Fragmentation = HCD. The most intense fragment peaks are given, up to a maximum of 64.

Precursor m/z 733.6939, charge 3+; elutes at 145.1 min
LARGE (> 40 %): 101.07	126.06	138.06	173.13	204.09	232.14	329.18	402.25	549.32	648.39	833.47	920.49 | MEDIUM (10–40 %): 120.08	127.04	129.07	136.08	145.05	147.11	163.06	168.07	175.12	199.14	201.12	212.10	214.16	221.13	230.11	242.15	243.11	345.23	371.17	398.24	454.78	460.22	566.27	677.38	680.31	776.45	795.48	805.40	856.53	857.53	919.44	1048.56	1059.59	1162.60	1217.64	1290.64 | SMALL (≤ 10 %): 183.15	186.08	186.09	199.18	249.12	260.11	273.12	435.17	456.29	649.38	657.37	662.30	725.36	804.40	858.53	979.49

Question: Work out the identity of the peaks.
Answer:
175.12,y1 +R
232.14,y2 +G
345.23,y3 +L
402.25,y4 +G
549.32,y5 +F
648.39,y6 +V
776.45,y7 +Q
833.47,y8 +G
920.49,y9 +S
1048.56,y10 +Q
1162.60,y11 +N
201.12,b2 +SL
329.18,b3 +Q
460.22,b4 +M
680.31,b6 +GY
662.30,b6-H2O
173.13,a2
129.07,int. GA
186.09,int. QG
212.10,int. TQ-H2O
214.16,int. LQ-CO
230.11,int. TQ
242.15,int. LQ
243.11,int. NQ
260.11,int. QM
273.12,int. QSG
371.17,int. QGAN
101.07,imm. Q
120.08,imm. F
136.08,imm. Y

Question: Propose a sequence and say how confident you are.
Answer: SLQMGYTQGANQSGQVFGLGR (confidence 0.99)

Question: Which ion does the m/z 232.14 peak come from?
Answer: m/z 232.14 = y2; the last 2 residues (GR), charge 1+.

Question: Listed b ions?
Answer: b2, b3, b4 and b6.

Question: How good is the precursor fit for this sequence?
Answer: Using the theoretical m/z of 733.6919, one obtains an error of +2.7 ppm.